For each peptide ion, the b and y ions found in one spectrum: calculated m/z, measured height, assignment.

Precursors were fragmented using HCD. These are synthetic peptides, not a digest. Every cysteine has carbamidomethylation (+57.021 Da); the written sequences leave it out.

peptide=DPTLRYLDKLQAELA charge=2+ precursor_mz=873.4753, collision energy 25
1) 531.28 <36> (y5)
2) 583.32 <29> (b5)
3) 644.36 <31> (y6)
4) 672.37 <68> (b11 2+)
5) 707.89 <83> (b12 2+)
6) 772.41 <229> (b13 2+)
7) 815.96 <1000> (y14 2+)
8) 828.95 <371> (b14 2+)
9) 859.47 <103> (b7)
10) 974.49 <125> (b8)
11) 1102.59 <37> (b9)
12) 1215.67 <69> (b10)

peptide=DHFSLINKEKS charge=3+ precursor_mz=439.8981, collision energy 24
1) 106.05 <203> (y1)
2) 234.14 <96> (y2)
3) 246.14 <36> (y4 2+)
4) 253.09 <791> (b2)
5) 303.17 <232> (y5 2+)
6) 357.18 <22> (b6 2+)
7) 359.71 <152> (y6 2+)
8) 363.19 <153> (y3)
9) 400.16 <162> (b3)
10) 416.25 <48> (y7 2+)
11) 459.77 <193> (y8 2+)
12) 487.19 <302> (b4)
13) 491.28 <237> (y4)
14) 533.30 <1000> (y9 2+)
15) 542.77 <85> (b9 2+)
16) 600.28 <721> (b5)
17) 601.83 <23> (y10 2+)
18) 605.33 <802> (y5)
19) 606.82 <253> (b10 2+)
20) 713.36 <152> (b6)
21) 718.41 <110> (y6)
22) 827.40 <45> (b7)
23) 955.50 <19> (b8)

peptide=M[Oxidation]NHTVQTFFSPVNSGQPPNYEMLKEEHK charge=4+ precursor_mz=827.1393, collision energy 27
1) 284.17 <79> (y2)
2) 488.22 <94> (b8 2+)
3) 599.26 <70> (b5)
4) 605.27 <77> (b10 2+)
5) 670.35 <59> (y5)
6) 699.67 <324> (y18 3+)
7) 703.33 <53> (b12 2+)
8) 709.34 <63> (y11 2+)
9) 727.32 <125> (b6)
10) 728.68 <82> (y19 3+)
11) 757.87 <1000> (y12 2+)
12) 828.37 <139> (b7)
13) 850.41 <96> (y14 2+)
14) 893.93 <153> (y15 2+)
15) 950.95 <310> (y16 2+)
16) 975.44 <313> (b8)
17) 1000.48 <81> (y17 2+)
18) 1043.52 <48> (y8)
19) 1049.01 <462> (y18 2+)
20) 1050.48 <122> (b19 2+)
21) 1092.52 <165> (y19 2+)
22) 1122.50 <143> (b9)
23) 1166.06 <87> (y20 2+)
24) 1209.54 <223> (b10)
25) 1417.68 <84> (y11)
26) 1514.73 <228> (y12)

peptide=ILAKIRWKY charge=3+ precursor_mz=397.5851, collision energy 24
1) 182.08 <28> (y1)
2) 227.18 <79> (b2)
3) 298.21 <2> (b3)
4) 310.18 <5> (y2)
5) 348.25 <2> (b6 2+)
6) 383.22 <8> (y5 2+)
7) 426.31 <3> (b4)
8) 447.27 <63> (y6 2+)
9) 482.79 <1000> (y7 2+)
10) 496.26 <3> (y3)
11) 505.34 <30> (b8 2+)
12) 539.33 <881> (y8 2+)
13) 652.36 <11> (y4)
14) 765.44 <31> (y5)
15) 893.54 <7> (y6)
16) 964.57 <2> (y7)